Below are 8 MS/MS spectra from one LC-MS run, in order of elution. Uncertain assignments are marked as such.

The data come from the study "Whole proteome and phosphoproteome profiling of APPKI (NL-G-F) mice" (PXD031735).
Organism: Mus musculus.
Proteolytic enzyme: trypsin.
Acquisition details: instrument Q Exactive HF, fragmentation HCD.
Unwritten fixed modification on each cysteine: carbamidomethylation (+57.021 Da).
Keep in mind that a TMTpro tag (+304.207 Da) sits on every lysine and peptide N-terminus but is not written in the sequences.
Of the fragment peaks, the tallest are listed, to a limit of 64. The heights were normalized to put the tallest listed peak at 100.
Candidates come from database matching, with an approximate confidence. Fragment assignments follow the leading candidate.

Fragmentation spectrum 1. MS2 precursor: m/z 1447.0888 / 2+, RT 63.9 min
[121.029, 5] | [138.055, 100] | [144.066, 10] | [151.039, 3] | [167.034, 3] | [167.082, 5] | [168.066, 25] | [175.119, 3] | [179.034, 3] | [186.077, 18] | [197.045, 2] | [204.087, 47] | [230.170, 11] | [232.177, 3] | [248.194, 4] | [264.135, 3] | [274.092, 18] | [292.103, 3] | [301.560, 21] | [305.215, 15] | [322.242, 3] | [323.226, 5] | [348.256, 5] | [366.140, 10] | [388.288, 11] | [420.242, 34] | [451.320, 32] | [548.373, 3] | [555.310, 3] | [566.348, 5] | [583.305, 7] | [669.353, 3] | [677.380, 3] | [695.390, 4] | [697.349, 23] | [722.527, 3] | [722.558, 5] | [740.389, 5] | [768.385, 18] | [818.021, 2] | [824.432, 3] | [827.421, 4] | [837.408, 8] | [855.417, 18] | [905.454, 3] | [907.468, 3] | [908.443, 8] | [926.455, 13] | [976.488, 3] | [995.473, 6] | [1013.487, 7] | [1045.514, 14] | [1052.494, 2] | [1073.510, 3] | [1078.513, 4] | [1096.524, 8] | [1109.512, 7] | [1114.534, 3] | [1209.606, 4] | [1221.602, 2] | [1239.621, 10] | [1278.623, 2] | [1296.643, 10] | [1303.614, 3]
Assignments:
cleaved tag 305.22
b1 420.24
y1 451.32
a2 555.31
y2 566.35
b2 583.31
a3 669.35
y3-H2O 677.38
y3 695.39
b3 697.35
a4 740.39
b4 768.39
y4 824.43
a5 827.42
b5-H2O 837.41
b5 855.42
y5-CH4SO 907.47
b6-H2O 908.44
b6 926.46
b7-H2O 995.47
b7 1013.49
b8-H2O 1096.52
b8 1114.53
b9-H2O 1209.61
b10-H3PO4 1296.64
Leading candidate: DYNASASTIS[Phospho]PPS[Phospho]S[Phospho]M[Oxidation]EEDK - 0.85
Chemical formula: C99[13C]14H182N23[15N]4O52P3S; Calculated mass: 2892.1712 Da; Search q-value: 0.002; Source protein: Microtubule-associated protein 1B (Map1b, P14873); Protein positions: 1195-1213; Neutral mass: 2892.163 Da

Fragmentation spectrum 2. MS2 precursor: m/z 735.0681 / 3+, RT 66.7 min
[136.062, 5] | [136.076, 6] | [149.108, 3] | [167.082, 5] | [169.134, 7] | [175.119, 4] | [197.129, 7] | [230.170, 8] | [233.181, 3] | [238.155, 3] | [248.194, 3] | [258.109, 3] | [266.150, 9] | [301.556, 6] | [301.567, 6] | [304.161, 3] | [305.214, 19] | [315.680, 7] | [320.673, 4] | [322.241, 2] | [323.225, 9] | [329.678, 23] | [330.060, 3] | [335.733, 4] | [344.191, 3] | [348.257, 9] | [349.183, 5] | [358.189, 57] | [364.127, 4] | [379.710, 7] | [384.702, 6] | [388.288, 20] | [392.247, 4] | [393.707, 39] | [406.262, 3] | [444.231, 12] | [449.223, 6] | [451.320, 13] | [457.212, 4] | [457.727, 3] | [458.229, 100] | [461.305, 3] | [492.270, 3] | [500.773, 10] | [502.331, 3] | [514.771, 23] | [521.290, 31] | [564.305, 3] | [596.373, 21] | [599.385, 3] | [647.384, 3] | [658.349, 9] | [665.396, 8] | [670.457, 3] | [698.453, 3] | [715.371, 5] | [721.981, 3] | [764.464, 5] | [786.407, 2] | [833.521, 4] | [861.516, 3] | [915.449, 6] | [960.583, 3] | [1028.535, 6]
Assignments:
imm Y 136.08
internal PV-CO 169.13
internal PV 197.13
internal GAE 258.11
cleaved tag 305.21
b3-H2O++ 320.67
b3++ 329.68
b4-H2O++ 349.18
b4++ 358.19
internal S[Phospho]PV 364.13
b5-H2O++ 384.70
b5++ 393.71
b1 406.26
b6-H2O++ 449.22
b6++ 458.23
b7++ 514.77
b2 521.29
b8++ 564.31
internal YK 596.37
b3 658.35
b4 715.37
b5 786.41
b6 915.45
b7 1028.54
Leading candidate: TDHGAEIVYKS[Phospho]PVV - 0.70 / TDHGAEIVY[Phospho]KSPVV - 0.20
These differ only in where the modification sits.
Source protein: Microtubule-associated protein tau (Mapt, P10637); Protein positions: 678-691; Neutral mass: 2202.182 Da

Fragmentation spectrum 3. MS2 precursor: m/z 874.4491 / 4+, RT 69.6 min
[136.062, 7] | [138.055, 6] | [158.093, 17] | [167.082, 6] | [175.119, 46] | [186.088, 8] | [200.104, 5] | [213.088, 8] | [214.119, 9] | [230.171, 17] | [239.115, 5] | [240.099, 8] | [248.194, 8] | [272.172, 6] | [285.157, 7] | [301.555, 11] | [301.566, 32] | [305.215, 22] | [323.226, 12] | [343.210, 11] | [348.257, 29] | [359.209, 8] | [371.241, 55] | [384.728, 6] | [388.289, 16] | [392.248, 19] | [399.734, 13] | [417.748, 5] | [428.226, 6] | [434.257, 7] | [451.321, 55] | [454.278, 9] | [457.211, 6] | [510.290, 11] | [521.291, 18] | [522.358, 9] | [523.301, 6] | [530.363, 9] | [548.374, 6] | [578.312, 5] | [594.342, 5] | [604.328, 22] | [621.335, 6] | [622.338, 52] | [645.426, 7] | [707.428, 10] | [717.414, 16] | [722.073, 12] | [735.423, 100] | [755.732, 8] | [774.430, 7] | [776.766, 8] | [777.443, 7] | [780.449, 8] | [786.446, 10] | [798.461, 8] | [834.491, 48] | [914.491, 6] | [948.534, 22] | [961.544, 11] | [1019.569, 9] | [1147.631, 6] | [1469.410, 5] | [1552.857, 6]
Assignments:
y1-NH3 158.09
y1 175.12
internal NA 186.09
internal AQ 200.10
internal VN 214.12
internal VNA 285.16
cleaved tag 305.22
y3 371.24
b1 392.25
y7-H3PO4++ 399.73
y4-H2O 454.28
b2 521.29
internal PK 530.36
a3 594.34
b3-H2O 604.33
b3 622.34
a4 707.43
b4-H2O 717.41
b4 735.42
internal PKEN[Deamidated] 774.43
y11-H3PO4++ 786.45
y7-H3PO4 798.46
b5 834.49
b6 948.53
b7 1019.57
b8 1147.63
Leading candidate: SETLVNAQQT[Phospho]PLGTPKEN[Deamidated]RT[Phospho]STPVR isolated at M+1 - 0.40 / SETLVNAQQT[Phospho]PLGTPKENRTST[Phospho]PVR isolated at M+2 - 0.20 / SETLVNAQQTPLGT[Phospho]PKENRTST[Phospho]PVR isolated at M+2 - 0.20
Source protein: Paralemmin-1 (Palm, Q9Z0P4); Protein positions: 132-156; Neutral mass: 3493.767 Da (M+1 peak)

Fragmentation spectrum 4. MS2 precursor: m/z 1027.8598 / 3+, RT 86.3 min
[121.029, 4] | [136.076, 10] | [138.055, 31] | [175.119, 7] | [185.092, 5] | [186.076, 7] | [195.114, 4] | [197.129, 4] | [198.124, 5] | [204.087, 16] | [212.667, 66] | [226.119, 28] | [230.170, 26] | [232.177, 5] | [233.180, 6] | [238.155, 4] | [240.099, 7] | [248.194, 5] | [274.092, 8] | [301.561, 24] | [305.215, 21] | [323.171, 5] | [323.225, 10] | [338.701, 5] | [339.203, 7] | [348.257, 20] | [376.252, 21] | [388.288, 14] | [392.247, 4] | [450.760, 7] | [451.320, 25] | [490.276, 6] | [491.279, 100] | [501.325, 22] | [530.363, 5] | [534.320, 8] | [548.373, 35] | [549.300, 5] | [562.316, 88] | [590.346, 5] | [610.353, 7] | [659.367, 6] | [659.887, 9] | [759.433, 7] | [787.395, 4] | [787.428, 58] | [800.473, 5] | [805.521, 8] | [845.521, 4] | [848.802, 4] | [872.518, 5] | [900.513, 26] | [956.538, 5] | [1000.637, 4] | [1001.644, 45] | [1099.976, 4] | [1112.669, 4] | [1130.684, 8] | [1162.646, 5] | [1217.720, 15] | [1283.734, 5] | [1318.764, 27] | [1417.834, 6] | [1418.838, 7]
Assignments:
internal PV 197.13
internal PQ-CO 198.12
internal PQ 226.12
cleaved tag 305.22
internal PQI 339.20
a1 348.26
b1 376.25
y1 451.32
b2 491.28
y6++ 501.33
y2-H2O 530.36
a3 534.32
y2 548.37
b3 562.32
b4 659.37
y9++ 659.89
a5 759.43
b5 787.43
y12-H3PO4++ 800.47
y4 805.52
a6 872.52
b6 900.51
y6 1001.64
y7-H2O 1112.67
y7 1130.68
y8 1217.72
y9 1318.76
y10 1417.83
y10 isotope 1418.84
Leading candidate: ADAPQIQS[Phospho]STS[Phospho]LVTSEPVTRPK isolated at M+1 - 0.65 / ADAPQIQS[Phospho]S[Phospho]TSLVTSEPVTRPK isolated at M+1 - 0.10 / ADAPQIQSS[Phospho]TS[Phospho]LVTSEPVTRPK isolated at M+1 - 0.05 / ADAPQIQSST[Phospho]S[Phospho]LVTSEPVTRPK isolated at M+1 - 0.05
These differ only in where the modification sits.
Neutral mass: 3080.558 Da (M+1 peak)

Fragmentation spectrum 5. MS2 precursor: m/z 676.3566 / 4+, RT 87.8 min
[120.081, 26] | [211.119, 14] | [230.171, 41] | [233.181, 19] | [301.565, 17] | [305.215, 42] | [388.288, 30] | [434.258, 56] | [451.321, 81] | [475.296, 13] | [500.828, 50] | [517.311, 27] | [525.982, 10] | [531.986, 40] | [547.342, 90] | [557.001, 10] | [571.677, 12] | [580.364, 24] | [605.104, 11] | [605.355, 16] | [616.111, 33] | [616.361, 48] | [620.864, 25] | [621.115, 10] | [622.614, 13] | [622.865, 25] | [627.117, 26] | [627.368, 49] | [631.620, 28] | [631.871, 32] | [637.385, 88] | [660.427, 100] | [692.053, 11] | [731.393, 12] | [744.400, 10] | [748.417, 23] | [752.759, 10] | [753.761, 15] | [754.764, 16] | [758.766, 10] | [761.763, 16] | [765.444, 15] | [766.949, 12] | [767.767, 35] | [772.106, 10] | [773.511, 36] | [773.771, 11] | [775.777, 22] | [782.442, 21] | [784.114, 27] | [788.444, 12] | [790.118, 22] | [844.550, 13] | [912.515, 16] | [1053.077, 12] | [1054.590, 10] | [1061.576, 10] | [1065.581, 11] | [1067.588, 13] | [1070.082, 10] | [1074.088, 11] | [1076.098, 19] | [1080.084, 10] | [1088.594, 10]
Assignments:
imm F 120.08
cleaved tag 305.22
b1 434.26
y1 451.32
b6++ 500.83
b2 547.34
y2 580.36
y3 637.39
b3 660.43
y4-NH3 748.42
y4 765.44
b4 773.51
b5 844.55
y5 912.52
Leading candidate: ELLLARPTS[Phospho]RTS[Phospho]FQGEK isolated at M+1 - 0.25 / ELLLARPT[Phospho]S[Phospho]RTSFQGEK isolated at M+1 - 0.20 / ELLLARPTS[Phospho]RT[Phospho]SFQGEK isolated at M+1 - 0.15 / ELLLARPT[Phospho]SRTS[Phospho]FQGEK isolated at M+1 - 0.15
These differ only in where the modification sits.
Neutral mass: 2701.397 Da (M+1 peak)

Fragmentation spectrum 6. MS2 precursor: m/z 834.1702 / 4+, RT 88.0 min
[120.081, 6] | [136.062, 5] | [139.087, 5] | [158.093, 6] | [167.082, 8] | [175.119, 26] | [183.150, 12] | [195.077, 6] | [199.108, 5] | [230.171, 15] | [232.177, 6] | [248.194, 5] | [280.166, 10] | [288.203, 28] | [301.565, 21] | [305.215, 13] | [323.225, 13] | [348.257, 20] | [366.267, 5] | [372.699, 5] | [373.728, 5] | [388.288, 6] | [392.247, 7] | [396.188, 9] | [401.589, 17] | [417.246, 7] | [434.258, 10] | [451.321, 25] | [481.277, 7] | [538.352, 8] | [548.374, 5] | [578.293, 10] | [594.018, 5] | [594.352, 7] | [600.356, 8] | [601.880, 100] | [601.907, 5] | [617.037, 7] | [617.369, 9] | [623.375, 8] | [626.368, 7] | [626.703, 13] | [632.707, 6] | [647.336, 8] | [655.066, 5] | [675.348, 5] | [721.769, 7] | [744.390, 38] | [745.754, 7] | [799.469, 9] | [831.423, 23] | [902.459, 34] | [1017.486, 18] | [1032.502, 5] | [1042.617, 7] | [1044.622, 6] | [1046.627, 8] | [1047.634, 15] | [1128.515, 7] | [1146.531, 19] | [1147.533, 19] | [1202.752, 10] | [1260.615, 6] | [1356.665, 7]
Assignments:
y1-NH3 158.09
y1 175.12
internal PT 199.11
y2 288.20
cleaved tag 305.22
y6++ 372.70
internal PPSN 396.19
y3 417.25
b1 434.26
b5-H3PO4++ 601.88
y5 647.34
y6 744.39
b9-H3PO4++ 799.47
y7 831.42
y8 902.46
y9 1017.49
y10-H2O 1128.52
y10 1146.53
y10 isotope 1147.53
b5-H3PO4 1202.75
y12 1356.67
Leading candidate: ERPKT[Phospho]PPSNLS[Phospho]PIEDASPTEELR isolated at M+2 - 0.95
Chemical formula: C125[13C]14H231N33[15N]4O52P2; Calculated mass: 3330.6395 Da; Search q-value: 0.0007; Source protein: Protein piccolo (Pclo, Q9QYX7); Protein positions: 1756-1778; Neutral mass: 3332.652 Da (M+2 peak)

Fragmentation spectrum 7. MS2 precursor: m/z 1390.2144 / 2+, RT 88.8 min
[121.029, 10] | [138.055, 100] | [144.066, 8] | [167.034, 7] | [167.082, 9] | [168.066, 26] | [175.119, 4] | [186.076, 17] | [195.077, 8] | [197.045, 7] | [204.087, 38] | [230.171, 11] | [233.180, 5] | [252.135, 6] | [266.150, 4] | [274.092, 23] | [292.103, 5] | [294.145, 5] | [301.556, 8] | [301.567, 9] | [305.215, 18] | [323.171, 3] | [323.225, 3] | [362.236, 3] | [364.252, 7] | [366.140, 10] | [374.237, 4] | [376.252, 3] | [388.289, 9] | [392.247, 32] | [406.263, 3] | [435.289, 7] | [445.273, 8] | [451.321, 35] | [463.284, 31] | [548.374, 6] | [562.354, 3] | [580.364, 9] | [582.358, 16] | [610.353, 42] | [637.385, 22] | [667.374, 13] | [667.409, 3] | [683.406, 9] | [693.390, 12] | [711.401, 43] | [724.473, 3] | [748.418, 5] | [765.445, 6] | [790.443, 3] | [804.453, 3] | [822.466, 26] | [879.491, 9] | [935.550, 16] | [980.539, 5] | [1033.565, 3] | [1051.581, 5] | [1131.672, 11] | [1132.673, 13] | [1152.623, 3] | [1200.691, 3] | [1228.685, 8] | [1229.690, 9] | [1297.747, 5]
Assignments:
cleaved tag 305.22
a1 364.25
b1 392.25
a2 435.29
b2-H2O 445.27
y1 451.32
b2 463.28
y2-H2O 562.35
y2 580.36
a3 582.36
b3 610.35
y3 637.39
a4 683.41
b4-H2O 693.39
b4 711.40
y4-NH3 748.42
y4 765.45
b5-H2O 790.44
y5-H2O 804.45
y5 822.47
b6 879.49
y6 935.55
b7 980.54
b8-H2O 1033.57
b8 1051.58
y8 1131.67
y8 isotope 1132.67
b9 1152.62
y9-H3PO4 1200.69
y10-H3PO4 1297.75
Leading candidate: SAFTPATATGSSPS[Phospho]PVLGQGEK isolated at M+1 - 0.80 / SAFTPATATGSS[Phospho]PSPVLGQGEK isolated at M+1 - 0.15
These differ only in where the modification sits.
Source protein: Intersectin-1 (Itsn1, Q9Z0R4); Protein positions: 884-905; Neutral mass: 2778.414 Da (M+1 peak)

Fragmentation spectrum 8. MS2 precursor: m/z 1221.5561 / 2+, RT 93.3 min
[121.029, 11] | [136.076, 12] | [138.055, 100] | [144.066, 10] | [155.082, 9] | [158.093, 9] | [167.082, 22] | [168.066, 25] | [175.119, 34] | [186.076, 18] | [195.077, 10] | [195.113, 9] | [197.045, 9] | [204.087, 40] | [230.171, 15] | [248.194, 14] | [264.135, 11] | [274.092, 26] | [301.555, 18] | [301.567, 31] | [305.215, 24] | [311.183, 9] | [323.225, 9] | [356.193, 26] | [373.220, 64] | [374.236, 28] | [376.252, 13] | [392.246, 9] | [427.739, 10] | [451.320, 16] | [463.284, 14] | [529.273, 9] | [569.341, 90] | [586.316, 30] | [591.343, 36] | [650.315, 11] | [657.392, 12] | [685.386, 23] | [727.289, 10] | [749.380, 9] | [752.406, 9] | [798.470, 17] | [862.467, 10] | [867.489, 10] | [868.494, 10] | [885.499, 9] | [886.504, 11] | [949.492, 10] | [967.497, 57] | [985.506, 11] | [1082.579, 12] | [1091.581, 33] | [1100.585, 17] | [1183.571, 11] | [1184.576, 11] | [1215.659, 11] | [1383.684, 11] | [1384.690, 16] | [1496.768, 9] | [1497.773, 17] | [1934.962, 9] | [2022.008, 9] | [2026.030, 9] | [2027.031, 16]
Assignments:
y1-NH3 158.09
y1 175.12
cleaved tag 305.22
y3-NH3 356.19
y3 373.22
y5 569.34
b3-H3PO4 650.32
b4-H3PO4 749.38
y8-H3PO4 752.41
b5-H3PO4 862.47
b6-H3PO4 949.49
y11-H3PO4 967.50
y13-H3PO4 1183.57
y13-H3PO4 isotope 1184.58
y15-H3PO4 1383.68
y15-H3PO4 isotope 1384.69
y16-H3PO4 1496.77
y16-H3PO4 isotope 1497.77
Leading candidate: S[Phospho]M[Oxidation]EVLSITDAGSGGS[Phospho]PVPTR isolated at M+1 - 0.90
Chemical formula: C89[13C]7H164N24[15N]2O41P2S; Calculated mass: 2440.0919 Da; Source protein: Serine/threonine-protein kinase BRSK1 (Brsk1, Q5RJI5); Protein positions: 399-418; Neutral mass: 2441.098 Da (M+1 peak)